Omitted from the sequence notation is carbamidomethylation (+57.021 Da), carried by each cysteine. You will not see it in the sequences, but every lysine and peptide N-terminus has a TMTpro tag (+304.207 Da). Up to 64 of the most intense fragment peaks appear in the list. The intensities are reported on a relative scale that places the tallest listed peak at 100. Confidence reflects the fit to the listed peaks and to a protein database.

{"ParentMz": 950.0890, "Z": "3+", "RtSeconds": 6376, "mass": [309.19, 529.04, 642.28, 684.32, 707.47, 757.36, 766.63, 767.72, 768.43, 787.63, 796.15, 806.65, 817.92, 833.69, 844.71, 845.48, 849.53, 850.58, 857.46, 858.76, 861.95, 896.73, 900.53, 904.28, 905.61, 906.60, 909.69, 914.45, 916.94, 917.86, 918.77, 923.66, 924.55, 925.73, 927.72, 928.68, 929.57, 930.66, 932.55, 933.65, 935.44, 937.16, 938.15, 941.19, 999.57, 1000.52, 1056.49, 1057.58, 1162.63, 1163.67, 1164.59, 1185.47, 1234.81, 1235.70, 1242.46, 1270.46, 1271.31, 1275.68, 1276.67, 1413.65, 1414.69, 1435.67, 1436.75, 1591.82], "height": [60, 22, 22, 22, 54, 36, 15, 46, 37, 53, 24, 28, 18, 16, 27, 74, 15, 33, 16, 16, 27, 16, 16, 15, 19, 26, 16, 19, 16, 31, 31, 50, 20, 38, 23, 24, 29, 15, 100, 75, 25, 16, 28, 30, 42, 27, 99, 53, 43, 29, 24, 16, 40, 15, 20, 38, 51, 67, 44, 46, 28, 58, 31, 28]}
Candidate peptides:
1. FDESTDYICPMEPSDGVSDSHR (0.90)
Precursor mass error: +5.7 ppm; Cleavages seen: 7 of 21; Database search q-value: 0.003; From protein: Liprin-beta-2 (PPFIBP2, Q8ND30); Organism: Homo sapiens; Observed mass: 2847.245 Da; Order not shown by the fragments: F1-D6, P10-M11, P13-D15, G16-R22
Marked peaks: 529.04 -> y10++; 707.47 -> y13++; 757.36 -> y7+; 787.63 -> y14++; 896.73 -> b12++; 925.73 -> y16++; 999.57 -> b6+; 1000.52 -> b6+ 13C; 1056.49 -> y10+; 1057.58 -> y10+ 13C; 1162.63 -> b7+; 1163.67 -> b7+ 13C; 1185.47 -> y11+; 1275.68 -> b8+; 1276.67 -> b8+ 13C; 1413.65 -> y13+; 1414.69 -> y13+ 13C; 1435.67 -> b9+; 1436.75 -> b9+ 13C

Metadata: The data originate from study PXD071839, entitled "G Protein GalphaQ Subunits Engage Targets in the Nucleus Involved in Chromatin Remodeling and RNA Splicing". Sample organism: Homo sapiens. Cleavage enzyme: trypsin. The mass spectrometer used was Orbitrap Fusion, with CID as the fragmentation method. MS2 resolution: low (0.5 m/z tolerance).